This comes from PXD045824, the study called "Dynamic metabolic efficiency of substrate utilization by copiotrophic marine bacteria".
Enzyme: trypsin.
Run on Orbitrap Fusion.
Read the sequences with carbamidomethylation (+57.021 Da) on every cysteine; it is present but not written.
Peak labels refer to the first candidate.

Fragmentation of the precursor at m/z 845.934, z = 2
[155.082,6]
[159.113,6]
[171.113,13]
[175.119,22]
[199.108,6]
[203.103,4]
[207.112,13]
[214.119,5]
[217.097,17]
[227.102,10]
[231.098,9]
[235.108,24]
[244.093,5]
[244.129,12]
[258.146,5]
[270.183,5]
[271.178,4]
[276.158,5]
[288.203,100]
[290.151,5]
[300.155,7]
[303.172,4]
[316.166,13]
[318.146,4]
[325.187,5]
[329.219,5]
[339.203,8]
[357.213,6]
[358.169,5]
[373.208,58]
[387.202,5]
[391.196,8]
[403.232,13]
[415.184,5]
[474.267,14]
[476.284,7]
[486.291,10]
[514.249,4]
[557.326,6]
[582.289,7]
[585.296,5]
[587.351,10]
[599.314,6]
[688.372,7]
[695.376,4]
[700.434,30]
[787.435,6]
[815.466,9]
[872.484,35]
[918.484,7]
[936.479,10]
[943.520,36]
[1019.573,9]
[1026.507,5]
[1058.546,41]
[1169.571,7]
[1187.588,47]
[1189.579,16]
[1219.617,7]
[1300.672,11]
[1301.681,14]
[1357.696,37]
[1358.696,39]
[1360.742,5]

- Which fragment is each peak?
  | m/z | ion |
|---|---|
| 171.113 | internal GL |
| 175.119 | y1 |
| 207.112 | a2 |
| 217.097 | b2-H2O |
| 235.108 | b2 |
| 244.093 | internal DAG |
| 244.129 | internal SVG |
| 270.183 | internal VGL |
| 271.178 | y2-NH3 |
| 288.203 | y2 |
| 300.155 | internal GLE |
| 316.166 | b3-H2O |
| 357.213 | internal SVGL |
| 391.196 | b4 |
| 403.232 | y3 |
| 415.184 | internal GLED |
| 474.267 | y4 |
| 585.296 | y11-H2O++ |
| 587.351 | y5 |
| 700.434 | y6 |
| 815.466 | y7 |
| 872.484 | y8 |
| 943.520 | y9 |
| 1058.546 | y10 |
| 1169.571 | y11-H2O |
| 1187.588 | y11 |
| 1300.672 | y12 |
| 1301.681 | y12 M+1 |
| 1357.696 | y13 |
| 1358.696 | y13 M+1 |

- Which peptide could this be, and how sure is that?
  FSVGLEDAGDLLADLR (confident)

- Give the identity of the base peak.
  The ion y2 gives the peak at m/z 288.203; it corresponds to the last 2 residues (LR), charge 1+.

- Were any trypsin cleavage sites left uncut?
  None present.

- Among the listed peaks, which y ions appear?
  y1, y2, y3, y4, y5, y6, y7, y8, y9, y10, y11, y12 and y13.

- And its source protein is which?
  O-succinylhomoserine sulfhydrylase (metZ, Q5LTR2, Ruegeria pomeroyi), residues 373 to 388.